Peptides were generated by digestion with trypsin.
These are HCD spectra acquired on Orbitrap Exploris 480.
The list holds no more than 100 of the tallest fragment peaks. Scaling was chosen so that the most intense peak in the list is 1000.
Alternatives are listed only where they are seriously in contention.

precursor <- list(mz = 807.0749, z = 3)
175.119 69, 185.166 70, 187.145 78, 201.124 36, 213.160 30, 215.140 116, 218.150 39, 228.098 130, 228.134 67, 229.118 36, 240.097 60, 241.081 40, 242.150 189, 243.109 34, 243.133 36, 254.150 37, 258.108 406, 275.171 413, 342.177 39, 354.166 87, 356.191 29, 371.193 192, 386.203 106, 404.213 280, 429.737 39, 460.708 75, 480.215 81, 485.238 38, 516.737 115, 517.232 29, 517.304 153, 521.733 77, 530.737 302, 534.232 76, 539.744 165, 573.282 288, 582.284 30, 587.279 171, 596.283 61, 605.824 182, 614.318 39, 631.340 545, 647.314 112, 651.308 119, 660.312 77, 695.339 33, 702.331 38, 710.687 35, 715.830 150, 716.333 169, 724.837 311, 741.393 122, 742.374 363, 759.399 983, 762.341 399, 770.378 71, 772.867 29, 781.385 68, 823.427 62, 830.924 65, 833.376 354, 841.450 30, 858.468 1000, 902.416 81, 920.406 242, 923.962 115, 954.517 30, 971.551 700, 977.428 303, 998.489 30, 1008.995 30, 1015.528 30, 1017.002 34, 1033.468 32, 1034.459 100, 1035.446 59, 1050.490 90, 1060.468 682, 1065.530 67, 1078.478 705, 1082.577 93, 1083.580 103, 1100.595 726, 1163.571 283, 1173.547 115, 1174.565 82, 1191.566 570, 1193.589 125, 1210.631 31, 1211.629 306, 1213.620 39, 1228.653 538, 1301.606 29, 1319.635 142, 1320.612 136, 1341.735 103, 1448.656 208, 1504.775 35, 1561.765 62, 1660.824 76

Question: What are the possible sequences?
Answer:
* FRDDLDASGTIQELVQNLEGAK 99%

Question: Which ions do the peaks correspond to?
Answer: 185.17: int LV-CO, 187.15: int TI-CO, 201.12: y2-NH3, 213.16: int LV, 215.14: int TI, 218.15: y2, 228.13: int VQ, 229.12: int DL, 240.10: int QE-H2O, 242.15: int IQ, 243.11: int QN, 243.13: int EL, 258.11: int QE, 275.17: y3, 342.18: int VQN, 356.19: int QNL, 371.19: int IQE, 386.20: y4-H2O, 404.21: y4, 429.74: y8++, 460.71: b8++, 480.22: b9-H2O++, 485.24: int QNLE, 517.30: y5, 530.74: b10-H2O++, 534.23: b4, 539.74: b10++, 587.28: b11-H2O++, 596.28: b11++, 605.82: y11-H2O++, 614.32: y6-NH3, 631.34: y6, 647.31: b5, 651.31: b12-H2O++, 660.31: b12++, 715.83: b13-H2O++, 716.33: b13-H2O++ iso1, 724.84: b13++, 741.39: y7-H2O, 742.37: y7-NH3, 759.40: y7, 762.34: b6, 772.87: b14-NH3++, 781.39: b14++, 833.38: b7, 841.45: y8-NH3, 858.47: y8, 920.41: b8, 954.52: y9-NH3, 971.55: y9, 977.43: b9, 1050.49: a10, 1060.47: b10-H2O, 1078.48: b10, 1082.58: y10-H2O, 1083.58: y10-H2O iso1, 1100.60: y10, 1163.57: a11, 1173.55: b11-H2O, 1191.57: b11, 1210.63: y11-H2O, 1211.63: y11-NH3, 1228.65: y11, 1301.61: b12-H2O, 1319.64: b12, 1341.74: y12, 1448.66: b13, 1660.82: b15